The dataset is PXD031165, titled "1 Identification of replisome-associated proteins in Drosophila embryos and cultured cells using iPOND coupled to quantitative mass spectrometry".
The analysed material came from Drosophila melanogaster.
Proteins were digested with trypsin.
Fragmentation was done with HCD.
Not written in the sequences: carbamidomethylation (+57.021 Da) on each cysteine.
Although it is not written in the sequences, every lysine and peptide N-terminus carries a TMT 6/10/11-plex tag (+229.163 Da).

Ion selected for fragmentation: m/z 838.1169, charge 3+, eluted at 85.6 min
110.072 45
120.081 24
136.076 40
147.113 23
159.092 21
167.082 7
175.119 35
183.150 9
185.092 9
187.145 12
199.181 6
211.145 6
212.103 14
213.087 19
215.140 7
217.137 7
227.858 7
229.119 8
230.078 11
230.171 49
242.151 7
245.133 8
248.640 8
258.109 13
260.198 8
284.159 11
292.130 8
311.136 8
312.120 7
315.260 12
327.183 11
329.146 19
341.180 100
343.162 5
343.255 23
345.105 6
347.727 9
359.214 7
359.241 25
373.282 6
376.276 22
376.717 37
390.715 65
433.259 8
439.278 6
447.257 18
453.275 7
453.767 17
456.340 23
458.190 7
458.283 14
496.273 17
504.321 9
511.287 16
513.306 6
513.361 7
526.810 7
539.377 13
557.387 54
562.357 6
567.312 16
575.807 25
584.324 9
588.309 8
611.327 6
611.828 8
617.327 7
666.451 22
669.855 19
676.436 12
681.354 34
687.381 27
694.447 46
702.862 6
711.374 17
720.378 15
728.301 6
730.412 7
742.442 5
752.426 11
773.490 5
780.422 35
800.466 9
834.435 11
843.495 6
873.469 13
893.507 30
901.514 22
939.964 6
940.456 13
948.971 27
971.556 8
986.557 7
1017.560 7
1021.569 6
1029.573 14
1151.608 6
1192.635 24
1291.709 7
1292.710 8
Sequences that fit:
* EHANVIQEAVYQTIVNDAIR (prob. 99%)
Elemental formula: C107[13C]4H179N30[15N]O35; Calculated monoisotopic mass: 2511.3284 Da; Precursor error: +0.2 ppm; Intensity explained: 51%; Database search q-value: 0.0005; Protein's organism: Drosophila melanogaster; Measured neutral mass: 2511.329 Da; Order not shown by the fragments: N16-D17, A18-I19
Ion assignments:
m/z 341.180: b4^2
m/z 390.715: b5^2
m/z 230.171: tag ion
m/z 110.072: H immonium
m/z 136.076: Y immonium
m/z 780.422: b5
m/z 175.119: y1
m/z 681.354: b4
m/z 893.507: b6
m/z 687.381: y6
m/z 359.241: y3
m/z 575.807: b8^2
m/z 1192.635: y10
m/z 901.514: y8
m/z 329.146: internal QEA
m/z 447.257: b6^2
m/z 496.273: b2
m/z 567.312: b3
m/z 511.287: b7^2
m/z 1029.573: y9
m/z 258.109: internal QE
m/z 187.145: internal TI-CO
m/z 230.078: internal ND
m/z 752.426: a5
m/z 284.159: b3^2
m/z 800.466: y7
m/z 588.309: y5
m/z 292.130: internal YQ
m/z 611.828: b9^2+i
m/z 1292.710: y11+i
m/z 311.136: internal QEA-H2O
m/z 248.640: b2^2
m/z 242.151: internal IQ
m/z 1291.709: y11
m/z 215.140: internal TI
m/z 359.214: b1
m/z 611.327: b9^2
m/z 1021.569: b7